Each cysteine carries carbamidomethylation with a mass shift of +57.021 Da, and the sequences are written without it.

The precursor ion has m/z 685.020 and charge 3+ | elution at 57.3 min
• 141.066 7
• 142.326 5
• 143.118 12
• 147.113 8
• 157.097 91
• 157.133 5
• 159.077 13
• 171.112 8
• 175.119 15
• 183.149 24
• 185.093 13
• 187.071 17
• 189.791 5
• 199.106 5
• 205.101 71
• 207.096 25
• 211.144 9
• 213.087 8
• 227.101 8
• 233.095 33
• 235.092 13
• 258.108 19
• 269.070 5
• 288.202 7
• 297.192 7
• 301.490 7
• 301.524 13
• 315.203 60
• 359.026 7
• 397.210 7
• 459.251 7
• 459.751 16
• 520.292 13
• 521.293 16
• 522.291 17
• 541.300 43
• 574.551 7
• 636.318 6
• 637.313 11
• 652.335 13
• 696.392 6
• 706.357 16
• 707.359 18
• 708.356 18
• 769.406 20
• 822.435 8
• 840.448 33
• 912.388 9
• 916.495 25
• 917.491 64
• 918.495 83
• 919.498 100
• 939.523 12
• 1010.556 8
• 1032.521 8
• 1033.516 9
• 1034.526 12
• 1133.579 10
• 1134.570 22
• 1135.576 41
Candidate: GEAAEEITEIAVAVEPEPAK
Match probability: 90%
Other contenders: n/a
Mods: none
Molecular formula: C89H145N21O34
Matched intensity: 23%
Bonds covered: 9 of 19
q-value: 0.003
Order not shown by the fragments: G1-E2, A4-I10, V14-E15, P16-E17, P18-A19
Fragment ions: 147.113 = y1 | 159.077 = a2 | 187.071 = b2 | 258.108 = b3 | 297.192 = y3-H2O | 315.203 = y3 | 397.210 = internal AVEP | 541.300 = y5 | 652.335 = y6-H2O | 769.406 = y7 | 822.435 = y8-H2O | 840.448 = y8 | 912.388 = b9-H2O | 939.523 = y9 | 1010.556 = y10

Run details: This one is from Streptomyces peucetius subsp. caesius. Digested with trypsin. Tandem mass spectra were obtained on Q Exactive HF by means of HCD fragmentation.